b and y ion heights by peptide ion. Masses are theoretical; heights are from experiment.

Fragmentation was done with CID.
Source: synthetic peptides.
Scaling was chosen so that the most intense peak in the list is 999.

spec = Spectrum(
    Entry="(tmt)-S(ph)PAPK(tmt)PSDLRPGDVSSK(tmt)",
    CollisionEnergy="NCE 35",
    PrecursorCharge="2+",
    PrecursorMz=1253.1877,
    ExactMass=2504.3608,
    mz=[1187.695, 1055.107, 1318.681, 649.408, 1486.806, 1116.622, 918.509, 971.062, 922.536, 1941.117, 1856.967, 1019.569, 1587.866, 565.258, 1074.610, 397.169, 1006.581, 1065.553, 1302.721, 376.276, 463.308, 550.340, 1431.765],
    relInt=[999, 879, 280, 260, 160, 140, 110, 110, 100, 100, 90, 80, 50, 40, 40, 30, 20, 20, 20, 10, 10, 10, 10],
    assignment=["y9", "y16 2+", "b8", "y4", "y12", "b6", "y7", "y14 2+", "y13 2+", "y14", "b13", "b5", "b10", "b3", "y8", "b1", "y15 2+", "b16 2+", "y10", "y1", "y2", "y3", "b9"]
)

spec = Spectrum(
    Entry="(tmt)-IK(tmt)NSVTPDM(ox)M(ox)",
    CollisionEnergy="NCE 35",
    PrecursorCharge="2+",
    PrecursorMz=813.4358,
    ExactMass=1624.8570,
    mz=[657.395, 1101.703, 525.168, 1000.656, 551.355, 730.913, 626.216, 500.831, 700.512, 1313.783, 313.089, 901.587, 343.254, 428.116, 1283.617, 599.882, 725.284],
    relInt=[999, 639, 280, 220, 160, 150, 120, 50, 40, 40, 30, 30, 20, 20, 20, 10, 10],
    assignment=["b8 2+", "b6", "y4", "b5", "b6 2+", "b9 2+", "y5", "b5 2+", "b2", "b8", "y2", "b4", "b1", "y3", "y9", "b7 2+", "y6"]
)

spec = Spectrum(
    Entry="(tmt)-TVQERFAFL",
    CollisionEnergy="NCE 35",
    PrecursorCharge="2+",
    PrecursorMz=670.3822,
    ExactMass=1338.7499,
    mz=[604.835, 531.301, 422.248, 653.377, 687.387, 558.345, 1009.547, 910.478, 430.286, 331.218, 279.170, 495.782, 782.420, 1061.594, 843.489, 391.713, 505.277, 990.557, 1208.662, 497.276],
    relInt=[999, 915, 788, 676, 647, 563, 506, 352, 310, 295, 197, 197, 155, 155, 56, 28, 28, 28, 28, 14],
    assignment=["b8 2+", "b7 2+", "b5 2+", "y5", "b4", "b3", "y8", "y7", "b2", "b1", "y2", "b6 2+", "y6", "b7", "b5", "y6 2+", "y8 2+", "b6", "b8", "y4"]
)

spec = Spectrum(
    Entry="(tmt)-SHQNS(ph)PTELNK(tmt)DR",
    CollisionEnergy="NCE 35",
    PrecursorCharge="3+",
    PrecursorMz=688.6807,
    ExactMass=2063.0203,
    mz=[601.341, 945.462, 437.769, 647.404, 652.298, 595.756, 502.290, 582.320, 454.261, 874.531, 887.948, 381.227, 531.234, 552.814, 696.363, 741.861, 1190.504, 290.146, 317.202, 432.184, 709.319, 863.361, 1201.674, 324.206, 761.447, 805.891, 1104.621],
    relInt=[999, 410, 280, 150, 140, 110, 90, 60, 50, 50, 50, 40, 30, 30, 30, 30, 30, 20, 20, 20, 20, 20, 20, 10, 10, 10, 10],
    assignment=["y8 2+", "b12 2+", "y5 2+", "y3", "b9 2+", "b8 2+", "y6 2+", "b3", "b2", "y5", "b11 2+", "y4 2+", "b7 2+", "y7 2+", "b4", "y10 2+", "b8", "y2", "b1", "b5 2+", "b10 2+", "b5", "y8", "y3 2+", "y4", "y11 2+", "y7"]
)

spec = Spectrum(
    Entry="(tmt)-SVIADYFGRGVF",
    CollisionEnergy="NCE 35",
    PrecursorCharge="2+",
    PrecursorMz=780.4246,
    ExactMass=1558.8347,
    mz=[845.430, 715.419, 619.840, 697.885, 1031.495, 416.271, 1144.579, 529.355, 317.202, 648.351, 878.482, 600.392, 960.457, 1025.551, 1243.647, 682.367, 535.299, 1082.572, 478.277],
    relInt=[999, 979, 290, 260, 210, 200, 180, 170, 130, 130, 130, 100, 100, 90, 90, 50, 40, 40, 10],
    assignment=["y7", "b5", "b9 2+", "b11 2+", "y9", "b2", "y10", "b3", "b1", "b10 2+", "b6", "b4", "y8", "b7", "y11", "y6", "y5", "b8", "y4"]
)

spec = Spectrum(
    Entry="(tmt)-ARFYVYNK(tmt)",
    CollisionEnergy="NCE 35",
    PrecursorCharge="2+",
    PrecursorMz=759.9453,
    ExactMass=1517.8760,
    mz=[1062.582, 653.382, 376.276, 1143.615, 915.514, 490.319, 457.308, 752.450, 866.509, 1029.572, 572.311, 609.845, 301.207, 767.440, 604.377, 458.260, 1218.683, 515.290, 433.758, 384.224],
    relInt=[999, 969, 589, 589, 579, 490, 350, 350, 350, 330, 240, 200, 160, 160, 100, 70, 60, 50, 20, 10],
    assignment=["y6", "y3", "y1", "b7", "y5", "y2", "b2", "y4", "b5", "b6", "b7 2+", "y7 2+", "b1", "b4", "b3", "y5 2+", "y7", "b6 2+", "b5 2+", "b4 2+"]
)

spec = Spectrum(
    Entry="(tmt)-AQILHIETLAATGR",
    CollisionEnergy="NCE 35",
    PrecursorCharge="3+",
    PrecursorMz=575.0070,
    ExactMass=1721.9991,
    mz=[396.750, 655.434, 818.437, 517.813, 689.394, 453.292, 475.262, 931.521, 542.350, 534.793, 660.398, 588.346, 792.493, 404.225, 624.879, 429.266, 695.916, 1068.580, 333.188, 774.951, 175.119, 568.337, 301.207, 466.264, 746.440],
    relInt=[999, 639, 559, 430, 310, 290, 280, 260, 190, 160, 150, 140, 130, 120, 80, 50, 50, 40, 30, 30, 20, 20, 10, 10, 10],
    assignment=["b5 2+", "b4", "y8", "b7 2+", "y7", "b6 2+", "y5", "y9", "b3", "y10 2+", "b10 2+", "y6", "b5", "y4", "b9 2+", "b2", "b11 2+", "y10", "y3", "b13 2+", "y1", "b8 2+", "b1", "y9 2+", "b12 2+"]
)

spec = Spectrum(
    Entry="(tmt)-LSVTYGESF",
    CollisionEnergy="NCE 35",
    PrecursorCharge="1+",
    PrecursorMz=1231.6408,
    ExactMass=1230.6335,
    mz=[979.530, 1066.562, 630.402, 793.466, 850.487, 529.355, 430.286, 602.246, 343.254, 703.293],
    relInt=[999, 529, 340, 300, 290, 230, 160, 30, 10, 10],
    assignment=["b7", "b8", "b4", "b5", "b6", "b3", "b2", "y5", "b1", "y6"]
)

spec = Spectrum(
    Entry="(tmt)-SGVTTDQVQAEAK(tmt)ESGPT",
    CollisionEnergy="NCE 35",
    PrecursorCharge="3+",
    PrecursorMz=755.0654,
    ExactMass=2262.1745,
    mz=[1024.039, 995.528, 887.491, 952.012, 737.391, 918.509, 1017.541, 847.472, 490.214, 274.140, 675.387, 574.340, 217.118, 361.172, 473.292, 559.798, 623.827, 1047.552, 1145.600, 790.414, 845.428, 1118.589, 794.904, 945.486, 973.997, 1072.565, 1246.648],
    relInt=[999, 959, 400, 310, 140, 100, 80, 70, 60, 50, 50, 40, 30, 30, 30, 30, 30, 30, 30, 20, 20, 20, 10, 10, 10, 10, 10],
    assignment=["b16 2+", "b15 2+", "b13 2+", "b14 2+", "y12 2+", "y7", "b8", "y6", "y5", "y3", "b5", "b4", "y2", "y4", "b3", "y9 2+", "y10 2+", "y8", "b9", "b6", "y14 2+", "y9", "y13 2+", "y16 2+", "y17 2+", "b17 2+", "y10"]
)

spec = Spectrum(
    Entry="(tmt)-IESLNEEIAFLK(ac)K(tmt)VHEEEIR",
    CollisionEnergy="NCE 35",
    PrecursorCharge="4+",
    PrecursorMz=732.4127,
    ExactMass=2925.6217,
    mz=[885.509, 880.483, 849.991, 942.051, 1044.541, 776.456, 672.413, 812.390, 634.862, 675.331, 786.456, 1006.573, 628.370, 288.203, 590.675, 719.914, 915.498, 794.454, 559.329, 714.398, 837.468, 1058.127, 911.458, 1071.094, 472.297, 546.288, 671.384, 918.177, 1008.593, 566.996, 752.413, 1228.662, 1157.625, 343.254, 480.279, 751.440, 1128.115, 406.698, 417.246, 517.973, 705.754, 790.107, 862.132, 829.964, 1375.731],
    relInt=[999, 989, 669, 450, 320, 280, 210, 190, 160, 160, 160, 160, 150, 140, 120, 120, 110, 100, 90, 90, 90, 90, 80, 80, 70, 70, 60, 60, 60, 50, 50, 50, 40, 30, 30, 30, 30, 20, 20, 20, 20, 20, 20, 10, 10],
    assignment=["y12 2+", "b18 3+", "y11 2+", "y13 2+", "b7", "y10 2+", "b4", "y6", "y8 2+", "y5", "b5", "y14 2+", "y13 3+", "y2", "y12 3+", "y9 2+", "b6", "b16 3+", "b3", "y15 3+", "b17 3+", "b14 2+", "y7", "y15 2+", "b2", "y4", "y14 3+", "b19 3+", "b13 2+", "y11 3+", "y16 3+", "b9", "b8", "b1", "y9 3+", "b15 3+", "y16 2+", "y6 2+", "y3", "y10 3+", "b14 3+", "y17 3+", "y19 3+", "b12 2+", "b10"]
)

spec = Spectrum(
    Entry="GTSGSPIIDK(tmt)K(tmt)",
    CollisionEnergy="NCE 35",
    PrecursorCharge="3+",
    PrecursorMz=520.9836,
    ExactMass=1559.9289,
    mz=[586.394, 701.937, 658.421, 390.162, 424.784, 629.910, 481.326, 376.276, 537.868, 303.130, 593.337, 367.270, 487.215],
    relInt=[999, 160, 100, 90, 90, 80, 70, 40, 40, 30, 30, 20, 10],
    assignment=["y6 2+", "y9 2+", "y8 2+", "b5", "y3 2+", "y7 2+", "y4 2+", "y1", "y5 2+", "b4", "b10 2+", "y2 2+", "b6"]
)

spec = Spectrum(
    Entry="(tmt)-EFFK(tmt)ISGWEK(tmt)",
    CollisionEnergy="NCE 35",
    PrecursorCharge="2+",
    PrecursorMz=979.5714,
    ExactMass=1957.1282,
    mz=[835.451, 800.469, 1010.608, 948.535, 1582.867, 1123.692, 376.276, 748.419, 791.937, 1305.793, 1210.724, 1453.824, 653.350, 1599.930, 505.318, 359.213, 506.281, 1267.745, 1452.861, 691.398, 726.934, 634.376, 562.349, 605.865],
    relInt=[999, 849, 739, 699, 629, 599, 519, 500, 330, 320, 310, 300, 280, 250, 230, 210, 200, 190, 190, 160, 120, 70, 40, 40],
    assignment=["y5", "y9 2+", "b4", "y6", "b9", "b5", "y1", "y4", "b9 2+", "y7", "b6", "b8", "b3", "y9", "y2", "b1", "b2", "b7", "y8", "y3", "y8 2+", "b7 2+", "b5 2+", "b6 2+"]
)